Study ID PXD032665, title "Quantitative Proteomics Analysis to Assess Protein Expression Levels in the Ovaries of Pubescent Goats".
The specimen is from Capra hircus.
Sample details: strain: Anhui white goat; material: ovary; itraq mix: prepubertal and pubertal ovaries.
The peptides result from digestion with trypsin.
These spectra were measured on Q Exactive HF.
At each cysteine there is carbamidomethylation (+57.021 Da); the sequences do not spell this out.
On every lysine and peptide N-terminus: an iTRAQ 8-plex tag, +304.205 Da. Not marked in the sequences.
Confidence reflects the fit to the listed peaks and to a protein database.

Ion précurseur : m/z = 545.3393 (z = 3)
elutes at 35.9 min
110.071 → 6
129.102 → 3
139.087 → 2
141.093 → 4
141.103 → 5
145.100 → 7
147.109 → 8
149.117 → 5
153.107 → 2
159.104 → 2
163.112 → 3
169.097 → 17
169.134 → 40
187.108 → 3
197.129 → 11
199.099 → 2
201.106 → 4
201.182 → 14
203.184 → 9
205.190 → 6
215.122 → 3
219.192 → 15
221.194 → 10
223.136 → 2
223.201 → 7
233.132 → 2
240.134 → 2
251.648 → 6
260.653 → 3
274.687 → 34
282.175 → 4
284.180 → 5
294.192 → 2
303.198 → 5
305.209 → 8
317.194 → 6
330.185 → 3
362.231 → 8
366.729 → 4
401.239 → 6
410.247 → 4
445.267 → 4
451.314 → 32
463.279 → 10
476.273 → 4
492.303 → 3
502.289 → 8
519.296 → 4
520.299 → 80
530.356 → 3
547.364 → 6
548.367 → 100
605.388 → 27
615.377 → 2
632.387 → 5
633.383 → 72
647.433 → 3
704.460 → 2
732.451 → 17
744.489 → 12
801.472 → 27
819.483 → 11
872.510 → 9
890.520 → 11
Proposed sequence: GTGIVSAPVPK
Assignment confidence: 0.99
Mods: only the fixed ones; Matched intensity: 75%; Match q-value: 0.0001
Identified fragments: 141.103: internal AP-CO, 169.097: internal AP, 169.134: internal PV-CO, 187.108: internal VS, 197.129: internal PV, 274.687: y(2)++, 305.209: cleaved tag, 362.231: b(1), 445.267: b(2)-H2O, 451.314: y(1), 463.279: b(2), 492.303: a(3), 502.289: b(3)-H2O, 520.299: b(3), 530.356: y(2)-H2O, 548.367: y(2), 605.388: a(4), 615.377: b(4)-H2O, 633.383: b(4), 647.433: y(3), 704.460: a(5), 732.451: b(5), 744.489: y(4), 801.472: b(6)-H2O, 819.483: b(6), 872.510: b(7)-H2O, 890.520: b(7)